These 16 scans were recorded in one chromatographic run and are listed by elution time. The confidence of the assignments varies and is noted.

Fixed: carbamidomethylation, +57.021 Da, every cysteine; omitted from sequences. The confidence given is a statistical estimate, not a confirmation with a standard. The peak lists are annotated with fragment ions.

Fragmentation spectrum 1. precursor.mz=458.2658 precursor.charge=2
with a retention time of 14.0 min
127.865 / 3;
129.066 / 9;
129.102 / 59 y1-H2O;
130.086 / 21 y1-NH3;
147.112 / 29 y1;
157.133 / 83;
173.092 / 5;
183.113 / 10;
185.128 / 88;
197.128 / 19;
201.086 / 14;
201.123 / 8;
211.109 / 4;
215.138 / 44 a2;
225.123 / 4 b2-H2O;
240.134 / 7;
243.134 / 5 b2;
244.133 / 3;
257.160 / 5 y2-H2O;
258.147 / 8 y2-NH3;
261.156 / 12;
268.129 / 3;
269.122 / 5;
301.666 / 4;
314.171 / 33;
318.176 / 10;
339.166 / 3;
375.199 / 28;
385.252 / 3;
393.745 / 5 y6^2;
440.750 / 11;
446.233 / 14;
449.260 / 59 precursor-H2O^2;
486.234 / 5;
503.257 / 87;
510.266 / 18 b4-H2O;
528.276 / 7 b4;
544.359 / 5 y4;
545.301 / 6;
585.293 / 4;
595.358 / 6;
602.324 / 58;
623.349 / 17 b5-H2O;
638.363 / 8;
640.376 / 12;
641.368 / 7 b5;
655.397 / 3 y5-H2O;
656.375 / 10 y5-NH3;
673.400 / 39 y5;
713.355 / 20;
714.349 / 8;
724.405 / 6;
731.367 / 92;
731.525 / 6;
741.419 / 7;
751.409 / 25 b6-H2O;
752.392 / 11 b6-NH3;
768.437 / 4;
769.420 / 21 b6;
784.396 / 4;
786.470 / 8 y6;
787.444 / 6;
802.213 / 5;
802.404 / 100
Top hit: ELERLQK (70%) or EIERLQK (30%)
Mass alone cannot separate the I and L versions.
Precursor neutral mass: 914.517 Da

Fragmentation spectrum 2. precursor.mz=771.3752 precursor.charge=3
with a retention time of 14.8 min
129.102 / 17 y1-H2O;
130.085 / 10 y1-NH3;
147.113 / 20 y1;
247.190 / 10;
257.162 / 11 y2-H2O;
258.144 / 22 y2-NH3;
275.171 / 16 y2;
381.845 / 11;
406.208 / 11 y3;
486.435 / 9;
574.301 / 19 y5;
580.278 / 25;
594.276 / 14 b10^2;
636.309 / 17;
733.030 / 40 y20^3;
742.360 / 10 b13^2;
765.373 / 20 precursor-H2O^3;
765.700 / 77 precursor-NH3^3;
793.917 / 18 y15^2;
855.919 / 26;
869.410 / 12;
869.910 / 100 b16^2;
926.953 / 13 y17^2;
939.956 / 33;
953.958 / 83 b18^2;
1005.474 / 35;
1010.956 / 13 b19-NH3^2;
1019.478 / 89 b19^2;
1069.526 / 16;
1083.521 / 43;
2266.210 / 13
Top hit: DMGRHEARPHPQASPAPAMQK (90%)
Modifications: none
Source protein: Protein bassoon (Bsn, O88737)
Protein's organism: Mus musculus
Precursor neutral mass: 2311.104 Da
Residues whose order the peaks leave open: M2-R4, H5-E6, A7-H10, P11-A13, S14-A16, P17-A18

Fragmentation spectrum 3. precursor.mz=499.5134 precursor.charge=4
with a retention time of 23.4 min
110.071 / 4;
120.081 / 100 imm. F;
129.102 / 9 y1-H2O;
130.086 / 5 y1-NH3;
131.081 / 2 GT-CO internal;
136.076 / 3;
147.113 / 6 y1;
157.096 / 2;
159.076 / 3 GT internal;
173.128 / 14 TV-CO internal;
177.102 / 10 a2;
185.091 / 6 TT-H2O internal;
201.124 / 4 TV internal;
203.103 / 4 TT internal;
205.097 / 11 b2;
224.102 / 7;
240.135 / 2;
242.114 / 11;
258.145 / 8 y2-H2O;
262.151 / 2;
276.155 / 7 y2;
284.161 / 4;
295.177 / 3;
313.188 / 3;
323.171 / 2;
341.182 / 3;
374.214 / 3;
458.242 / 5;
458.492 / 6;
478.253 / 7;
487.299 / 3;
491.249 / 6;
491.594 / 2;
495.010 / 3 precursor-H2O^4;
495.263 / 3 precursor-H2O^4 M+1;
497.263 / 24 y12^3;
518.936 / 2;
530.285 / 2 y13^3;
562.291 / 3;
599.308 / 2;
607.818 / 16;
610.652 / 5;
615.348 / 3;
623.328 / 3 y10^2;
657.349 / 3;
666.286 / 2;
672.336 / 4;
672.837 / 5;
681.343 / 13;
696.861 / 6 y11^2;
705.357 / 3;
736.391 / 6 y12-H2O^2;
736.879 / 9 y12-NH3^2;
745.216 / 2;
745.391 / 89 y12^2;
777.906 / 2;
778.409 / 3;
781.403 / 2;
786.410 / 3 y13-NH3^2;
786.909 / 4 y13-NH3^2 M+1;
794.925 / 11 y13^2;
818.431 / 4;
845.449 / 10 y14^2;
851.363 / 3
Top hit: FGTTVPFTSRKPREDEK (99%)
Modifications: none
Precursor neutral mass: 1994.024 Da
Residues whose order the peaks leave open: F1-G2, T8-D15

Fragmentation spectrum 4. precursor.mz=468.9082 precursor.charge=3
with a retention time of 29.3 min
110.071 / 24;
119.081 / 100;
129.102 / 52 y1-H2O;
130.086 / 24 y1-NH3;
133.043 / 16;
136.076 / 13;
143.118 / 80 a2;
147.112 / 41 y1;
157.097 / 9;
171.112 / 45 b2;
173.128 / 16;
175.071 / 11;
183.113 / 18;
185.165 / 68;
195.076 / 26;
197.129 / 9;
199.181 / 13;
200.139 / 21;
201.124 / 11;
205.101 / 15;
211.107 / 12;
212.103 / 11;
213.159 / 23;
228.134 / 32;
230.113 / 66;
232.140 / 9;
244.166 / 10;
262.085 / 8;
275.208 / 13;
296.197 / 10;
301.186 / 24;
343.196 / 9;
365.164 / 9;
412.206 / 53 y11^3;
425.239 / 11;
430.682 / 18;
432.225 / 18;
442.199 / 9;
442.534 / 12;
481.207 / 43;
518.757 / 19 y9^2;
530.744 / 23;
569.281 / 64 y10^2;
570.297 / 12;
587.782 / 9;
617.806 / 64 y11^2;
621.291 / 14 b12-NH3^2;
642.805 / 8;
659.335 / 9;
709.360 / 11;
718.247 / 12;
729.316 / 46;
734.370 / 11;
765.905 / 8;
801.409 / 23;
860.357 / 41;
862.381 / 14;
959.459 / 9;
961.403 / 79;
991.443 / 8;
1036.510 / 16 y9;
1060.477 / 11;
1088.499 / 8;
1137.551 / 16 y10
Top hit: AVPTDEARAFAEK (90%)
Modifications: none
Precursor neutral mass: 1403.703 Da
Residues whose order the peaks leave open: A1-V2, D5-E12

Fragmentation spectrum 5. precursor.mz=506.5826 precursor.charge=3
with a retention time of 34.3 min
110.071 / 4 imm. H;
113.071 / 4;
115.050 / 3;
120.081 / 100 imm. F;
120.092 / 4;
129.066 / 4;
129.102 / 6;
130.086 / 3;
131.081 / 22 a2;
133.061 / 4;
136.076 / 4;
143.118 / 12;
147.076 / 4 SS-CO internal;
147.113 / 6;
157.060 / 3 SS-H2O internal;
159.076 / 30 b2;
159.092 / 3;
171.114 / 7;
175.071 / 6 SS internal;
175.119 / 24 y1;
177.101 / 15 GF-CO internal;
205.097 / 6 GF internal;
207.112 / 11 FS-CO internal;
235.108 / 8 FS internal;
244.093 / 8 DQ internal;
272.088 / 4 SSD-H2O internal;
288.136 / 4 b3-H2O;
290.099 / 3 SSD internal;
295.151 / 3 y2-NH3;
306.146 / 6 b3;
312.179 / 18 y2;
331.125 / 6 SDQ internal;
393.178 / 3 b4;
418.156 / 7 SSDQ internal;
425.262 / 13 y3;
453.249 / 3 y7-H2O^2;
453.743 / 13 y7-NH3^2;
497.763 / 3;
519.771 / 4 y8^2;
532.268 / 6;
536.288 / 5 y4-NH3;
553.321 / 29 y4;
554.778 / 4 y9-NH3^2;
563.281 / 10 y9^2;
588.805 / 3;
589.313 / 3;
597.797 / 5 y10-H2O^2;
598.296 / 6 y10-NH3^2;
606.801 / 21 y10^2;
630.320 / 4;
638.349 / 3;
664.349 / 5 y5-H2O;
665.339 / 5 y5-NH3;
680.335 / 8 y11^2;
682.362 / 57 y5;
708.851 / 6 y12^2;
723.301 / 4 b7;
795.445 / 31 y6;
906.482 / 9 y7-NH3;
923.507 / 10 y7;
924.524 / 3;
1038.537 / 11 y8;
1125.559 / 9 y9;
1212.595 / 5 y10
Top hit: TGFSSDQIEQLHR (99%)
Modifications: none
Precursor neutral mass: 1516.726 Da
Residues whose order the peaks leave open: none

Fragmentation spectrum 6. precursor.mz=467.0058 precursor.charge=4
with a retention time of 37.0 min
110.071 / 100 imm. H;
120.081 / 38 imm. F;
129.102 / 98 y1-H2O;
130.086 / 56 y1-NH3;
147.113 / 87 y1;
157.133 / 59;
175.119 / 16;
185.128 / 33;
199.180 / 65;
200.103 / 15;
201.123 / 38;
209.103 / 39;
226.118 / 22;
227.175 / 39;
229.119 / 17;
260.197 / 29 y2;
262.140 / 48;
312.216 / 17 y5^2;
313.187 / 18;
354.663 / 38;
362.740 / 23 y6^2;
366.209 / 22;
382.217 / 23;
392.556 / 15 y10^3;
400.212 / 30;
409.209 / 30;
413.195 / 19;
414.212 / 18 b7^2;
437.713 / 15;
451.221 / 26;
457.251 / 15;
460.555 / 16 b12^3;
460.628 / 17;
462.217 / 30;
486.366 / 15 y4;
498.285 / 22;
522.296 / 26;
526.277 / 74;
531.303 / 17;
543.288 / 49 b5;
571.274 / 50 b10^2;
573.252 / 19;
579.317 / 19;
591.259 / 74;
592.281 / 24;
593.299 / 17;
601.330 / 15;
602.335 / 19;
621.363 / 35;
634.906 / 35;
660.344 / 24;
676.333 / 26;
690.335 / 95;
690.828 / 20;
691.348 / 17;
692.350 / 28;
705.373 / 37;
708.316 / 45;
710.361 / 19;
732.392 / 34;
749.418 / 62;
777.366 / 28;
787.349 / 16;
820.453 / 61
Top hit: ASRLDFHAQDTHLILK (99%)
Modifications: none
Source protein: Centrosomal protein of 170 kDa protein B (Cep170b, Q80U49)
Protein's organism: Mus musculus
Precursor neutral mass: 1863.994 Da
Residues whose order the peaks leave open: A1-D5, A8-D10

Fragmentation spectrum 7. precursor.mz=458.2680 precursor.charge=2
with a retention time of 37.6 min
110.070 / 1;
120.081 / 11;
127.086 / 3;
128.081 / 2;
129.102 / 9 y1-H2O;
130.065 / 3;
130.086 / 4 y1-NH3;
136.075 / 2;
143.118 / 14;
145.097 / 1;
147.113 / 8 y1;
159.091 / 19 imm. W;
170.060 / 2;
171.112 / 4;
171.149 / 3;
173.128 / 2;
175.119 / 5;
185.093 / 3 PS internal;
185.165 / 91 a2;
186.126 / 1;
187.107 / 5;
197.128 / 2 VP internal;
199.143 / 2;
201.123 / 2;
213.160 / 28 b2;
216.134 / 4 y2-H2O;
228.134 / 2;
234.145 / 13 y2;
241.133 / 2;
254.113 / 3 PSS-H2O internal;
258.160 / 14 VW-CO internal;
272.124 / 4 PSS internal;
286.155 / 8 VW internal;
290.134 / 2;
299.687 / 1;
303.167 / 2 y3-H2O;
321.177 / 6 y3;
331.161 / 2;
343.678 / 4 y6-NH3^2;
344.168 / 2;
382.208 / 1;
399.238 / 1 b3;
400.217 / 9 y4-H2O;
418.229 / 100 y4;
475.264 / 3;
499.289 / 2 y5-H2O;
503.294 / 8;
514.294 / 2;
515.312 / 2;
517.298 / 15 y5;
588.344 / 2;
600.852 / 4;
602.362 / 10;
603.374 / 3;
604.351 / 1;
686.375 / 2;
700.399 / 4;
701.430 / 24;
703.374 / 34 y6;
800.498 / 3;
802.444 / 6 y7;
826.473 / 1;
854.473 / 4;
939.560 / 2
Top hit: LVWVPSSK (99%)
Modifications: none
Source protein: Myosin-9 (Myh9, Q8VDD5)
Protein's organism: Mus musculus
Precursor neutral mass: 914.521 Da
Residues whose order the peaks leave open: none

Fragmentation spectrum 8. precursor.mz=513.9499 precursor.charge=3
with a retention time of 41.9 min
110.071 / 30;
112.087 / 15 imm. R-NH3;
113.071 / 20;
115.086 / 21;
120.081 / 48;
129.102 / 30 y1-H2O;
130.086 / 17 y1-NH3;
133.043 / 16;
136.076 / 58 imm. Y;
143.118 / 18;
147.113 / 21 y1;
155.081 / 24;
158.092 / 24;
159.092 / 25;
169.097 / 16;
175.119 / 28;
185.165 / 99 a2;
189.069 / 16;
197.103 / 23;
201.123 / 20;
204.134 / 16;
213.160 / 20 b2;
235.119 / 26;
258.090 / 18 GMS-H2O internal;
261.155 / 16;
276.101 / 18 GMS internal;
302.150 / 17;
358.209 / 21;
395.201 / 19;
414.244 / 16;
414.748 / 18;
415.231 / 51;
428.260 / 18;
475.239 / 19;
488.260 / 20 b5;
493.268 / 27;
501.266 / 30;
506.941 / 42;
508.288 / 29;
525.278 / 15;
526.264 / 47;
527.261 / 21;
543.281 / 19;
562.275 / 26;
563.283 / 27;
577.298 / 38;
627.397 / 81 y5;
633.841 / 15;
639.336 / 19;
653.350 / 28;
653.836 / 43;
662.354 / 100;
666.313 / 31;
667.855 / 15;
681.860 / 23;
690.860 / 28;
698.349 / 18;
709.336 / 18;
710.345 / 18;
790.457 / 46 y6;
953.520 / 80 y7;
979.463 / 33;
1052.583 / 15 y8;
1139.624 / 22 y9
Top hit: VIGMSVYYPQVRK (99%)
Modifications: none
Precursor neutral mass: 1538.828 Da
Residues whose order the peaks leave open: V1-I2, G3-M4, P9-R12

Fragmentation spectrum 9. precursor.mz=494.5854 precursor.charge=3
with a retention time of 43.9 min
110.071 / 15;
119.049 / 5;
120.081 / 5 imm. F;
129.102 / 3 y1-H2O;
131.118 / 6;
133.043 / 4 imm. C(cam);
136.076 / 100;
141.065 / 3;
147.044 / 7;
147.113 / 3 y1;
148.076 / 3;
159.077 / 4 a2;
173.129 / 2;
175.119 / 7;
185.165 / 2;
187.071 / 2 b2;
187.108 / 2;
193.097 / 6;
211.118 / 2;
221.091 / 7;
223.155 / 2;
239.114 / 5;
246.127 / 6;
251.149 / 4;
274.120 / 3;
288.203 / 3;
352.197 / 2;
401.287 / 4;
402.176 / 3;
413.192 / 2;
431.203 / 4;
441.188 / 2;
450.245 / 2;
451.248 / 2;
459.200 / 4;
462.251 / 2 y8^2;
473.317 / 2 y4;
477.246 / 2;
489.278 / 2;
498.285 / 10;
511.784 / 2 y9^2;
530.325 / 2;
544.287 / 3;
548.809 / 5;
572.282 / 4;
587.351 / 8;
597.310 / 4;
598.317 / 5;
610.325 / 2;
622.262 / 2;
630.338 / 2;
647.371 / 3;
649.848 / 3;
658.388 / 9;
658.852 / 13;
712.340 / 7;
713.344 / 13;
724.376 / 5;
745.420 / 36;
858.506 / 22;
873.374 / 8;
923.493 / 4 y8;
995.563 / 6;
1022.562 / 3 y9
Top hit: GECIVSDFTIGRK (90%)
Modifications: only the fixed ones
Precursor neutral mass: 1480.734 Da
Residues whose order the peaks leave open: G1-E2, C3-I4, S6-T9, I10-R12
Probably mixed in: YGYTHLSAGELLR [z=3] - y1 175.119, b2 221.091, y2 288.203, y3 401.287, y4 530.325, y5 587.351, b5 622.262, y6 658.388, y7 745.420, y8 858.506, y9 995.563

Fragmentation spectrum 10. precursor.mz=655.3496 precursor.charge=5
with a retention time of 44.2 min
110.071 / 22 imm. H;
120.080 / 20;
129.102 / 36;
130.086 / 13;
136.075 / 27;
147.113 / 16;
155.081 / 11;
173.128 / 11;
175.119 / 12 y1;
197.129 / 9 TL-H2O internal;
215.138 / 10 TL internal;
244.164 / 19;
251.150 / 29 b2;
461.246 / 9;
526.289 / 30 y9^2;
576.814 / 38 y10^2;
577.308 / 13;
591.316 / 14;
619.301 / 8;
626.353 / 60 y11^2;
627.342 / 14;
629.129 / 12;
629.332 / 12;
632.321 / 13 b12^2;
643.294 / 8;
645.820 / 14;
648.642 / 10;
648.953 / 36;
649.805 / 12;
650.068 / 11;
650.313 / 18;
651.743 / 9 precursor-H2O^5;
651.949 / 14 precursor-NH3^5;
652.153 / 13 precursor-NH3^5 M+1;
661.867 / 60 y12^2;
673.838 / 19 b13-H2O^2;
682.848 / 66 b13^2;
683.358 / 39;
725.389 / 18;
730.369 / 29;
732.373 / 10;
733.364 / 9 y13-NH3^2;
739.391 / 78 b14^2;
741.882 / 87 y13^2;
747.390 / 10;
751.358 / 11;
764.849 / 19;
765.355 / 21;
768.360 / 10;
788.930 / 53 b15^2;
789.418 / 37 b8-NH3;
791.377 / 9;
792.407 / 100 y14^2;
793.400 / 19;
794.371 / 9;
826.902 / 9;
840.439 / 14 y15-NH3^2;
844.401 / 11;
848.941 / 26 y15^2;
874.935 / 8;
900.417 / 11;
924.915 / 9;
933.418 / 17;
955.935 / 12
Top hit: IHASQAVVREGDTLVLTCAVTGNPRPNQIR (90%)
Modifications: only the fixed ones
Precursor neutral mass: 3271.712 Da
Residues whose order the peaks leave open: I1-H2, A3-D12, G22-I29

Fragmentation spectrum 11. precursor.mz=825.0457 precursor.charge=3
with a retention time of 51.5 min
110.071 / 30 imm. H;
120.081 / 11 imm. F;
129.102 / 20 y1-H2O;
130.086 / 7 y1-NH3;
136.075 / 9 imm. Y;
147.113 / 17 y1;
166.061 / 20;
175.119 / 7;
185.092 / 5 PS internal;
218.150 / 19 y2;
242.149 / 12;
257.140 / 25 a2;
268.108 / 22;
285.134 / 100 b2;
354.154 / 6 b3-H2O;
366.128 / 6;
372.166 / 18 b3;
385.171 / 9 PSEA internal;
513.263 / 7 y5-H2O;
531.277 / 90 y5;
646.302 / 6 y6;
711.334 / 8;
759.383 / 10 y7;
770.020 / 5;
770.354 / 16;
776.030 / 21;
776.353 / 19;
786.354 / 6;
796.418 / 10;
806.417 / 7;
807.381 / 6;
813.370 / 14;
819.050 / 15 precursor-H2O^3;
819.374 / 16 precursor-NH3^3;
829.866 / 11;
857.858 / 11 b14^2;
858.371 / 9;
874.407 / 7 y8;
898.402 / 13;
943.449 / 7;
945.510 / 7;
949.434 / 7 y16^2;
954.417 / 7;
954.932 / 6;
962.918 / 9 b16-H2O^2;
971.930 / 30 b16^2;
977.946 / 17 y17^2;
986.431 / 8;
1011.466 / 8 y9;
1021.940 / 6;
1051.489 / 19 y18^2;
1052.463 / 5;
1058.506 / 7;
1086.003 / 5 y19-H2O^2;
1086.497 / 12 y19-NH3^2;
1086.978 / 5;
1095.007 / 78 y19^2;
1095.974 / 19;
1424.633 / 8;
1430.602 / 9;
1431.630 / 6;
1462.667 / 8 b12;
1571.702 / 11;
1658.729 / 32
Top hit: FHSFGYAARDFYHDLDPSEAK (99%)
Modifications: none
Source protein: Heat shock 70 kDa protein 12A (Hspa12a, Q8K0U4)
Protein's organism: Mus musculus
Precursor neutral mass: 2472.115 Da
Residues whose order the peaks leave open: F1-H2, Y6-Y12, P17-E19

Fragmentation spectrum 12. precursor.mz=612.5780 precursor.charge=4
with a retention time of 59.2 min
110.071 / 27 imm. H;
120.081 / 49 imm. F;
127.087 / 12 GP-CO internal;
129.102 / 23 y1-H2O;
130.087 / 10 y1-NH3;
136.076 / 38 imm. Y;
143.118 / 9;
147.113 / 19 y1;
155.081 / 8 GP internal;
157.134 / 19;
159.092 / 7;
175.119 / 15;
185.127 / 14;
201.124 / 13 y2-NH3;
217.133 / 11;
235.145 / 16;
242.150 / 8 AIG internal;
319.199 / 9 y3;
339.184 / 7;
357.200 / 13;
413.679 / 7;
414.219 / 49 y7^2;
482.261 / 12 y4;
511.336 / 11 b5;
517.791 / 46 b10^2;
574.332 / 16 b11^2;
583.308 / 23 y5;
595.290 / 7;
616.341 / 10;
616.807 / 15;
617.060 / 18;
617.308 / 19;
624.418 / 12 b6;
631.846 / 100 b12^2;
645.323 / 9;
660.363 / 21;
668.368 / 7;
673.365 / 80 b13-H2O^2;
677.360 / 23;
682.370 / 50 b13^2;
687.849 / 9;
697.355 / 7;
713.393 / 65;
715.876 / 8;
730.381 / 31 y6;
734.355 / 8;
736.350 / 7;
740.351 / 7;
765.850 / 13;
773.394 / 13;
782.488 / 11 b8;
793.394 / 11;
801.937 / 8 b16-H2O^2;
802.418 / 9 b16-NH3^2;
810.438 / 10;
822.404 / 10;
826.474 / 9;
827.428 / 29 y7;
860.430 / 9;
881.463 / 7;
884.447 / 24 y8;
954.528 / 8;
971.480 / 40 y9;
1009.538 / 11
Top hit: RALVAIGTHDLDTLSGPFTYTAK (99%)
Modifications: none
Precursor neutral mass: 2446.283 Da
Residues whose order the peaks leave open: R1-A5, G7-T8, H9-D10, T21-A22
Probably mixed in: ALASPEQLAQLPSSGLPR [z=3] - y1 175.119, b2 185.127, y6 616.341, b7 697.355, y7 713.393, b8 810.438, y8 826.474, b10 1009.538

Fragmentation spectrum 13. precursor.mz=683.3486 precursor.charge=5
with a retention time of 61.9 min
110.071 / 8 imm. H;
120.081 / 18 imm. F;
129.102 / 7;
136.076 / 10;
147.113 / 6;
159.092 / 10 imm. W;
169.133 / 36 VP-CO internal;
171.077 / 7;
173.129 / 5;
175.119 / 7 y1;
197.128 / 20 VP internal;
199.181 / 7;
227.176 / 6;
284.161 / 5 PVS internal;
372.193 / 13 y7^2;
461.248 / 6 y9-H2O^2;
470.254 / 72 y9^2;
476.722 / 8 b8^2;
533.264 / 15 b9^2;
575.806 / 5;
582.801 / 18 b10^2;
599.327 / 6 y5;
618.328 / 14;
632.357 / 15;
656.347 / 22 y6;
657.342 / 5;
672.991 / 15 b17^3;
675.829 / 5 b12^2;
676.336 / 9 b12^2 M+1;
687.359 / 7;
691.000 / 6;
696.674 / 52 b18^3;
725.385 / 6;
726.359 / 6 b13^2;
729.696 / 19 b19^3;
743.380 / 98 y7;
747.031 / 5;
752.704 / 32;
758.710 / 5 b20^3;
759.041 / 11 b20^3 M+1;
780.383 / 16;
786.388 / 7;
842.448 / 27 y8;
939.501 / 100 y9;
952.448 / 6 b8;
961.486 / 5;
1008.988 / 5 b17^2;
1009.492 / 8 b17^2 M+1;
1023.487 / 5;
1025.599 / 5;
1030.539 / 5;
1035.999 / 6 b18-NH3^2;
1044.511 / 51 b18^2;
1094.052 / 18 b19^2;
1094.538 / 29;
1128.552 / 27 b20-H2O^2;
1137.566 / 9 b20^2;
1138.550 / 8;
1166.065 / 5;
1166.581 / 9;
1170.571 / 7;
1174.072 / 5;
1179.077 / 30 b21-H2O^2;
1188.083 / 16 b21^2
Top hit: WTNHRGAEIVADTFRDFAVSTVPVSGSSHLR (99%)
Modifications: none
Source protein: Putative hydrolase DDAH2 (Ddah2, Q99LD8)
Protein's organism: Mus musculus
Precursor neutral mass: 3411.707 Da
Residues whose order the peaks leave open: W1-E8, A11-D12, F14-F17, S27-L30

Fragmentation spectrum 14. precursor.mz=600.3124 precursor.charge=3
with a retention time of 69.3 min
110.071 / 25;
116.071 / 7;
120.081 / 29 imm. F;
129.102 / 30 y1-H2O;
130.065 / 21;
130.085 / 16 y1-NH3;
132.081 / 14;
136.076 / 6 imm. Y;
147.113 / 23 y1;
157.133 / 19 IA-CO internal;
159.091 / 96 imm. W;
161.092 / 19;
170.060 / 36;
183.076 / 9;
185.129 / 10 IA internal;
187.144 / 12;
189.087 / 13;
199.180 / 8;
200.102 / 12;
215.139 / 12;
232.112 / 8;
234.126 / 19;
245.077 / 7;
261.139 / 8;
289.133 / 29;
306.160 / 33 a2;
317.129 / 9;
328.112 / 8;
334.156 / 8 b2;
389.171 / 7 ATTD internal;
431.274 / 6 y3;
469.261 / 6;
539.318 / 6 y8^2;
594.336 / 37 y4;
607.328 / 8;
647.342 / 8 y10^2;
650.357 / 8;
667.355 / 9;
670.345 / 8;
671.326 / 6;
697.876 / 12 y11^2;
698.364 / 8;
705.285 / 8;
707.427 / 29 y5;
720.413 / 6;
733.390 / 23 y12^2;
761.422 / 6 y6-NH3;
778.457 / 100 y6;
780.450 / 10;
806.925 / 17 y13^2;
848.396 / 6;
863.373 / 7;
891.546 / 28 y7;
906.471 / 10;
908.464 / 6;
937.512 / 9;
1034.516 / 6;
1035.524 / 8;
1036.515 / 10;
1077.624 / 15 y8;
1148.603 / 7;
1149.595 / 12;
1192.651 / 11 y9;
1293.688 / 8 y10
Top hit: WFATTDWIAIYQRK (99%)
Modifications: none
Precursor neutral mass: 1797.915 Da
Residues whose order the peaks leave open: Q12-R13

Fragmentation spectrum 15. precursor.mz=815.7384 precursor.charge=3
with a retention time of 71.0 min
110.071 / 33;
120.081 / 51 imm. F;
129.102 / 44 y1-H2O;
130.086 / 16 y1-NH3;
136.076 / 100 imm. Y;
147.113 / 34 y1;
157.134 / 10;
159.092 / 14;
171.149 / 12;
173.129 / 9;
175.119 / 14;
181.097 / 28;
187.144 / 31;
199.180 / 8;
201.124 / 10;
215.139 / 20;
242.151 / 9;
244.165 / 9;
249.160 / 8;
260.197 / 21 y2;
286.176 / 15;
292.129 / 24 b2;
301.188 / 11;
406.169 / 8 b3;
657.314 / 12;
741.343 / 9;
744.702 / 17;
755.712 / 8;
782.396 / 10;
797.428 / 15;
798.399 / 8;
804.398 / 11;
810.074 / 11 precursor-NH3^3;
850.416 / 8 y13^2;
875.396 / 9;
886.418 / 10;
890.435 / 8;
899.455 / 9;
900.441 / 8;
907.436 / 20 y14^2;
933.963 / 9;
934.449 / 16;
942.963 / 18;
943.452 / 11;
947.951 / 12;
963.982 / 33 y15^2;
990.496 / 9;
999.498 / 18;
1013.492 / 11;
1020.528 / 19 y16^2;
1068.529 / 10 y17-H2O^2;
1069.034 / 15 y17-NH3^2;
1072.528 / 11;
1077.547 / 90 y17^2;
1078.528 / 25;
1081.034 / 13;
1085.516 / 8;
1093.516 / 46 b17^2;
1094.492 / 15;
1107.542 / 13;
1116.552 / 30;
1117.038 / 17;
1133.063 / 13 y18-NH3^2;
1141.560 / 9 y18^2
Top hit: YQNLLNEFSRLEERYDDLK (90%)
Modifications: none
Precursor neutral mass: 2444.193 Da
Residues whose order the peaks leave open: E7-D17

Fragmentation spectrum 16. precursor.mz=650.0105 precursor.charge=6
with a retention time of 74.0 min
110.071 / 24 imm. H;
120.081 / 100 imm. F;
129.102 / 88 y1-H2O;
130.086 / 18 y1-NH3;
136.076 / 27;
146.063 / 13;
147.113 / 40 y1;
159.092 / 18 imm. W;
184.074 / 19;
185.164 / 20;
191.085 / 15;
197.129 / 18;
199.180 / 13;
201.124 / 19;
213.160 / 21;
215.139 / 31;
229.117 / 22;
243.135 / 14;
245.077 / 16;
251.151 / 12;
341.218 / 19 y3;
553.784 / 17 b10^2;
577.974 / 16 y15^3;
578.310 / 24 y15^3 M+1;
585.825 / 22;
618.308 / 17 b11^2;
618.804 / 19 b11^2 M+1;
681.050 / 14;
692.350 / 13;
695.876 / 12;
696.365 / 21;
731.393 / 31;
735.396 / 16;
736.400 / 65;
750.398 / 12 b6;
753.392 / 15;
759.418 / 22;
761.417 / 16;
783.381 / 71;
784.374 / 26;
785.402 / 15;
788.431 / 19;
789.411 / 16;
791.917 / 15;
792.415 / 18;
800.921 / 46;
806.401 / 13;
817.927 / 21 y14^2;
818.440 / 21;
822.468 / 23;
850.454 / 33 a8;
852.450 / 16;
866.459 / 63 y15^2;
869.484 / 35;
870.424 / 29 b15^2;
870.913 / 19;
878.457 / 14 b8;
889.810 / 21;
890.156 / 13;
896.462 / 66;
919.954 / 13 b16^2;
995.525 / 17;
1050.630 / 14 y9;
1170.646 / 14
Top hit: DRHDLIAGIDEFLDEVIVLPPGEWDPTIRIEPPK (90%)
Modifications: none
Source protein: Electrogenic sodium bicarbonate cotransporter 1 (Slc4a4, O88343)
Protein's organism: Mus musculus
Precursor neutral mass: 3894.019 Da
Residues whose order the peaks leave open: D1-I6, A7-G8, I9-D10, F12-E15, I17-L19, P21-D25, P26-E31

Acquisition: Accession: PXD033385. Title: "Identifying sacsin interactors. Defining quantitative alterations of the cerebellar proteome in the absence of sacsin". Species in the dataset: Homo sapiens and Mus musculus. Experimental condition: strain: C57BL/6; material: cerebellum; genotype: wild type; extract: whole tissue lysate (8 M urea); method: Orbitrap Exploris 480. The proteins underwent trypsin digestion. Ions fragmented via HCD.